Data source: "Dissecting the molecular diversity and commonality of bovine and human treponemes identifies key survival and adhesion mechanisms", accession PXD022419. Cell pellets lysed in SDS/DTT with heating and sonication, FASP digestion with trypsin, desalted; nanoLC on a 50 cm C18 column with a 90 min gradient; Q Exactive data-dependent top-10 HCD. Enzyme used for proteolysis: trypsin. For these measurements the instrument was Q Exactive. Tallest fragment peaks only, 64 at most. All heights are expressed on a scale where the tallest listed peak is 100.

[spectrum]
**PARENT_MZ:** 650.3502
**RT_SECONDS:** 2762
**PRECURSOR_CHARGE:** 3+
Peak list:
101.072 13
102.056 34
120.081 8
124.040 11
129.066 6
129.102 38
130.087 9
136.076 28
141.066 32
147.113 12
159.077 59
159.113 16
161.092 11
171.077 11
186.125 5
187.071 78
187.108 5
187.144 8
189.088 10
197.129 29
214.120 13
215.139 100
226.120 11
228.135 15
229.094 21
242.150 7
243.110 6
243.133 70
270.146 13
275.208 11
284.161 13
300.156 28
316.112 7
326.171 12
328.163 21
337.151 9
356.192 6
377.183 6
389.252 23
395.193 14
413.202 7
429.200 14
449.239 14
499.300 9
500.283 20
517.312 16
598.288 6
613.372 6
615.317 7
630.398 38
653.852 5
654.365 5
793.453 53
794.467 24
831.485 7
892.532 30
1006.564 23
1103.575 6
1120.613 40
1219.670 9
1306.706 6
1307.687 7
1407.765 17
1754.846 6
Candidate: GEIEITSVNNVYLQNKK
How sure: 99%
Molecular formula: C85H141N23O29 | Calculated monoisotopic mass: 1948.0266 Da | Error: +1.1 ppm | Explained intensity: 81% | Bond coverage: 15 of 16 | Protein: Glucose-1-phosphate thymidylyltransferase (rmlA, A0A0B7GPD2) | Position in protein: 196-212 | Residues whose order the peaks leave open: G1-E2
Fragment assignments: y1 at 147.113, y2 at 275.208, y3 at 389.252, y4 at 517.312, y5 at 630.398, y6 at 793.453, y7 at 892.532, y8 at 1006.564, y9 at 1120.613, y10 at 1219.670, y11 at 1306.706, y11 2+ at 653.852, y12 at 1407.765, b2 at 187.071, b3 at 300.156, b4 at 429.200, y1-H2O at 129.102, y1-NH3 at 130.087, y4-H2O at 499.300, y4-NH3 at 500.283, y5-NH3 at 613.372, y9-NH3 at 1103.575, a2 at 159.077, internal-SV-CO at 159.113, internal-TS-CO at 161.092, internal-TS-H2O at 171.077, internal-VN-CO at 186.125, internal-SV at 187.108, internal-IT-CO at 187.144, internal-TS at 189.088, internal-IT-H2O at 197.129, internal-VN at 214.120, internal-IT at 215.139, internal-NN at 229.094, internal-LQ at 242.150, internal-QN at 243.110, internal-EI at 243.133, internal-VNN at 328.163, internal-LQN at 356.192, internal-NVY at 377.183, imm. Q at 101.072, imm. E at 102.056, imm. Y at 136.076